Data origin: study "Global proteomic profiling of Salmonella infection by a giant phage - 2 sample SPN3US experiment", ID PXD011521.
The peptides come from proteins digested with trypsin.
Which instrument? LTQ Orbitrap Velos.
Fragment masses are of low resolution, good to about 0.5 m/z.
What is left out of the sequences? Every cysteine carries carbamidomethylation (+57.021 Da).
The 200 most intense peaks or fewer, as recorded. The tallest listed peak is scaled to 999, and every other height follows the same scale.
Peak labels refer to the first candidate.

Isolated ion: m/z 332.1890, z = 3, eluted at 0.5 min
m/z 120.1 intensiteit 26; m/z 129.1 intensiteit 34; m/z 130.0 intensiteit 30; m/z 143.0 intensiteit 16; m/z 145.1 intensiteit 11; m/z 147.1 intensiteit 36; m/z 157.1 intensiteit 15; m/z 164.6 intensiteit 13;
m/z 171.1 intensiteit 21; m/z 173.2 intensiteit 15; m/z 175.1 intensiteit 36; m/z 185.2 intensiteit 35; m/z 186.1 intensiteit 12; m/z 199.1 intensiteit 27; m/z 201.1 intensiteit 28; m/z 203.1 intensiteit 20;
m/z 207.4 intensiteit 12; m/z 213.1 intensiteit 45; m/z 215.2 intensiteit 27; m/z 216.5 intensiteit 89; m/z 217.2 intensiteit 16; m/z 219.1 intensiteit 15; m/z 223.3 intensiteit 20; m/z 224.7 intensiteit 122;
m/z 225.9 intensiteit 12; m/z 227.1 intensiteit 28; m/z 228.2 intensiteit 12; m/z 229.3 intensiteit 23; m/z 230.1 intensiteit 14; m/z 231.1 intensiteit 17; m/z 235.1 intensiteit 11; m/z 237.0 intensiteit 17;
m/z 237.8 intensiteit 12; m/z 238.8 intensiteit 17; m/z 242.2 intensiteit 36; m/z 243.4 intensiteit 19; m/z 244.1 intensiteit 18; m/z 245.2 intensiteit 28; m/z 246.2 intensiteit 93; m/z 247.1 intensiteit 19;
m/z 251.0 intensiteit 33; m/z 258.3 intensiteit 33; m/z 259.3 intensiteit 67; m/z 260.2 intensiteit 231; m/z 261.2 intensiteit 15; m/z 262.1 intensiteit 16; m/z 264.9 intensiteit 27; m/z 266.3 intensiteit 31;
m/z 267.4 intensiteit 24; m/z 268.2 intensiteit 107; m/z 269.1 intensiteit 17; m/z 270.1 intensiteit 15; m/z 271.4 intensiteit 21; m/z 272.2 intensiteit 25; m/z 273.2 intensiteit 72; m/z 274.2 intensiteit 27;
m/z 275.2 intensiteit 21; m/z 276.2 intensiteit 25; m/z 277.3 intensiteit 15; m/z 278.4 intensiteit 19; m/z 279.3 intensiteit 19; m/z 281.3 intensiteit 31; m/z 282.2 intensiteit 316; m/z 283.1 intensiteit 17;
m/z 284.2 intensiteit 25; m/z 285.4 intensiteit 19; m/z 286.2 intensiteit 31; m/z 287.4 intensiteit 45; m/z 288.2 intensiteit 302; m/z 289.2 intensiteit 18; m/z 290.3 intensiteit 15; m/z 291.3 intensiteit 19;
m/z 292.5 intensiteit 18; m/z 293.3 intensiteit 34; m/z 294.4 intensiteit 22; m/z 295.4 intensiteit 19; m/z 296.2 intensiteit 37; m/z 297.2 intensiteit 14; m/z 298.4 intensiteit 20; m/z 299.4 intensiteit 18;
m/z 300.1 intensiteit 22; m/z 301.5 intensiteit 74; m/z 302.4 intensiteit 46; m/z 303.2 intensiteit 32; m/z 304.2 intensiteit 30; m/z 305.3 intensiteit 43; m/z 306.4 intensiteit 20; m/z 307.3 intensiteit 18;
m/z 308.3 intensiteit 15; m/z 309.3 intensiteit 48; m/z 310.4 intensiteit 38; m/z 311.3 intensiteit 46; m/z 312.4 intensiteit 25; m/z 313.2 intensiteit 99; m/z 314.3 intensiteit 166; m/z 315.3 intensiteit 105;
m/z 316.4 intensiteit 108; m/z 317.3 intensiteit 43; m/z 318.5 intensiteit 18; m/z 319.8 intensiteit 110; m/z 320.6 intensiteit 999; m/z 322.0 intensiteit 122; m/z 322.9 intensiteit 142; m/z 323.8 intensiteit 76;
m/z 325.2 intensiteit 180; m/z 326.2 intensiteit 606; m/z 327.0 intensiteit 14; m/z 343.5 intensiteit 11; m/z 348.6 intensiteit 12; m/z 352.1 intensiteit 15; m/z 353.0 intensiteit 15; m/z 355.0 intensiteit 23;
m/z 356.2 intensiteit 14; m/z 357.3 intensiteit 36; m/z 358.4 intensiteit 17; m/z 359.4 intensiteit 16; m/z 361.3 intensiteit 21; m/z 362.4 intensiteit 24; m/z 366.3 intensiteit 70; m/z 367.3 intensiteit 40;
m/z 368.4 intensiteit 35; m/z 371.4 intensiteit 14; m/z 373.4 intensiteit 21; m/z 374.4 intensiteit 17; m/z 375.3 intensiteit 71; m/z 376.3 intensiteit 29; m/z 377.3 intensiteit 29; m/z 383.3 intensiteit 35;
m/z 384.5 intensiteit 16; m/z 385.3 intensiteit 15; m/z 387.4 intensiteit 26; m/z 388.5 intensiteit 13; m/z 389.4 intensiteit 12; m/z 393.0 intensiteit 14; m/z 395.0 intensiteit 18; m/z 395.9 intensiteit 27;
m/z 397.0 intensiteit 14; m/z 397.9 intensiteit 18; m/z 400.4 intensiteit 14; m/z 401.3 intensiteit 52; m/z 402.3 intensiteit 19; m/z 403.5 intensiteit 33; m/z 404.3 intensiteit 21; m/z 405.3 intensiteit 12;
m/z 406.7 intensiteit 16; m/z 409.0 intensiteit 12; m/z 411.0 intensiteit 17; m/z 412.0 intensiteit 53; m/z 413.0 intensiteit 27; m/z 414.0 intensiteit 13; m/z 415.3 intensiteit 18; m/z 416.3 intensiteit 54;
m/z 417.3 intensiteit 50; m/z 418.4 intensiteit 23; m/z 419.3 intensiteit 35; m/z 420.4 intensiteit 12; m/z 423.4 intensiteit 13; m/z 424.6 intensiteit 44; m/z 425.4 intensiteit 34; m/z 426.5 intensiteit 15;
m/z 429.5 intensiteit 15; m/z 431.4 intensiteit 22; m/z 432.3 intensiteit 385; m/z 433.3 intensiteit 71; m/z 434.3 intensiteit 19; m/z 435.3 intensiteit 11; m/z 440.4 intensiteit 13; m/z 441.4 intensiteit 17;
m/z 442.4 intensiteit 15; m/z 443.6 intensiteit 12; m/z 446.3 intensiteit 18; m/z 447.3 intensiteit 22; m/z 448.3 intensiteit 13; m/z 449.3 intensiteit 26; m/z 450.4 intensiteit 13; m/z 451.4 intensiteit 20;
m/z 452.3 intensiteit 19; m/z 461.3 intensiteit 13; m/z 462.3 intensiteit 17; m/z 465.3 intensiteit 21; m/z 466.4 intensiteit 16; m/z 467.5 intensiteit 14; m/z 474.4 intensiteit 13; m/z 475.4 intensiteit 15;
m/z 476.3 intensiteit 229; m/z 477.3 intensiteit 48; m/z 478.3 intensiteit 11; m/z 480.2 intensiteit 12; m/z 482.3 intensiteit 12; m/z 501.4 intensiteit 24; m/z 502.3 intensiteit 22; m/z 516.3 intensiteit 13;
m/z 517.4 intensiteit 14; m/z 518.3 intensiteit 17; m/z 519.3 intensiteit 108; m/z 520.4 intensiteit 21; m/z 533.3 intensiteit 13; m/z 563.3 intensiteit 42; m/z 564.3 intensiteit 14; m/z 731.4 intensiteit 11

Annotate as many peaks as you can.
120.1 imm. F, 216.5 y4^2, 242.2 b2, 246.2 y2, 260.2 y5^2, 282.2 b5^2, 326.2 p-H2O^3, 432.3 y4, 433.3 y4 iso1, 476.3 b4, 477.3 b4 iso1, 519.3 y5, 520.4 y5 iso1, 563.3 b5, 564.3 b5 iso1

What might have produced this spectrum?
KLSFSGEVK
Probability correct: 98%

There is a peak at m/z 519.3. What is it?
m/z 519.3 is labelled y5, which refers to the last 5 residues (SGEVK), charge 1+.